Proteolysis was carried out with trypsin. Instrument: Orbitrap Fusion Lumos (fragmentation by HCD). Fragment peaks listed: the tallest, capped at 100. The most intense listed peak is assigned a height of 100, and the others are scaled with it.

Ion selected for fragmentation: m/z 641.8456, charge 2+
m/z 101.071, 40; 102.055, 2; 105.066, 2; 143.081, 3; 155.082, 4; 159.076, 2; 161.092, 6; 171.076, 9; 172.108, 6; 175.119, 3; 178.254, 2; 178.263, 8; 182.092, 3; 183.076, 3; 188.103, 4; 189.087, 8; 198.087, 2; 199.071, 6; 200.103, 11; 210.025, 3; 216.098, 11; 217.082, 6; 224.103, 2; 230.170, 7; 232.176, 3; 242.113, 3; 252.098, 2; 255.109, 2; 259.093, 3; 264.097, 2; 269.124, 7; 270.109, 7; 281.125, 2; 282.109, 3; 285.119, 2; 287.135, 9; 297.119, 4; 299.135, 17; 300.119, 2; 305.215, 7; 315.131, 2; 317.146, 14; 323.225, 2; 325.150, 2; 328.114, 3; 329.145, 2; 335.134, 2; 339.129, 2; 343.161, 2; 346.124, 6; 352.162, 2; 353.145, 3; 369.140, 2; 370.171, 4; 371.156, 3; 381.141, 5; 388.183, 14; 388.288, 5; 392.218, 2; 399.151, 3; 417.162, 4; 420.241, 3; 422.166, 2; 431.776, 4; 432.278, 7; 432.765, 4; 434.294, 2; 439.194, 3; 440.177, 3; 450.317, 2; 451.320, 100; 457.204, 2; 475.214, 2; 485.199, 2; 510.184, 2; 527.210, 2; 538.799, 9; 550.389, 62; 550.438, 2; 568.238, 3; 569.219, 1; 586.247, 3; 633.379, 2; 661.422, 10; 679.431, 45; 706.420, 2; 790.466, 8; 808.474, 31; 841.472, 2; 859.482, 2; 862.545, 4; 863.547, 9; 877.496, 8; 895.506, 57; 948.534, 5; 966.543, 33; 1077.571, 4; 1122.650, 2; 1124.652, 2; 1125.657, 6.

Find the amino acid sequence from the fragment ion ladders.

The uncharged mass of the precursor at m/z 641.8456 (2+) is 1281.677 Da.

Beginning at water plus a proton (19.018), read the y ions from the C-terminus:
y1 451.320: +432.302 = K(+304.21)
y2 550.389: +99.069 = V
y3 679.431: +129.042 = E
y4 808.474: +129.043 = E
y5 895.506: +87.032 = S
y6 966.543: +71.037 = A
From the final y ion to the full peptide (MH+): 316.14 = a gap (could be C(+57.02) + R, in either order)

From the N-terminus, the b series, with one proton (1.007) as its origin:
b2 189.087: +188.080 = a gap (could be G + M, or S + T, in either order)
b3 317.146: +128.059 = Q
b4 388.183: +71.037 = A
b5 475.214: +87.031 = S

So far the sequence reads [188.080 Da]QASEEVK(tmtpro), with masses in place of the unread parts.

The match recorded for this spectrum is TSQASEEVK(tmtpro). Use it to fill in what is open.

Gap 188.080 -> TS (188.080)
Its calculated mass is 1281.674 Da, and the precursor gives 1281.677.

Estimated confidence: 99%
Peak identities: 451.320 = y1 | 550.389 = y2 | 895.506 = y5 | 679.431 = y3 | 101.071 = imm(Q) | 966.543 = y6 | 808.474 = y4 | 299.135 = b3-H2O | 388.183 = b4 | 317.146 = b3 | 216.098 = int SQ | 200.103 = int QA | 661.422 = y3-H2O | 538.799 = y7-H2O++ | 287.135 = int SQA | 171.076 = b2-H2O | 877.496 = y5-H2O | 189.087 = b2 | 790.466 = y4-H2O | 269.124 = int SQA-H2O | 305.215 = cleaved tag | 161.092 = a2 | 172.108 = int QA-CO | 217.082 = int SE | 199.071 = int SE-H2O | 346.124 = int SEE | 948.534 = y6-H2O | 370.171 = b4-H2O | 417.162 = int ASEE | 188.103 = int SQ-CO | 1077.571 = y7-NH3 | 371.156 = b4-NH3 | 586.247 = b6-H2O | 328.114 = int SEE-H2O | 259.093 = int EE | 457.204 = b5-H2O | 198.087 = int SQ-H2O | 102.055 = imm(E) | 159.076 = int AS | 434.294 = y1-NH3 | 475.214 = b5 | 300.119 = b3-NH3